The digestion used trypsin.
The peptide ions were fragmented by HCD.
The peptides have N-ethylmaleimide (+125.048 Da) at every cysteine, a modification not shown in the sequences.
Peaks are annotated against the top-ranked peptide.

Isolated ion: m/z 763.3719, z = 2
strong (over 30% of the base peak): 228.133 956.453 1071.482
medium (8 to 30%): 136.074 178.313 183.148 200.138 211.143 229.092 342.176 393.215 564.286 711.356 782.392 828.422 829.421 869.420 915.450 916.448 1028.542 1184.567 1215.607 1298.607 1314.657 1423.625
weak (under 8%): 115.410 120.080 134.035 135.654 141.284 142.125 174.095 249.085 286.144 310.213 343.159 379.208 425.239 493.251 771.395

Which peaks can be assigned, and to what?
379.208: y3 +FGR
493.251: y4 +N
564.286: y5 +A
711.356: y6 +F
782.392: y7 +A
869.420: y8 +S
956.453: y9 +S
1071.482: y10 +D
1184.567: y11 +I
1298.607: y12 +N
228.133: b2 +LN
342.176: b3 +N
200.138: a2
229.092: NN internal
343.159: NID internal
120.080: immonium F

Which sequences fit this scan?
LNNIDSSAFANFGR (99%)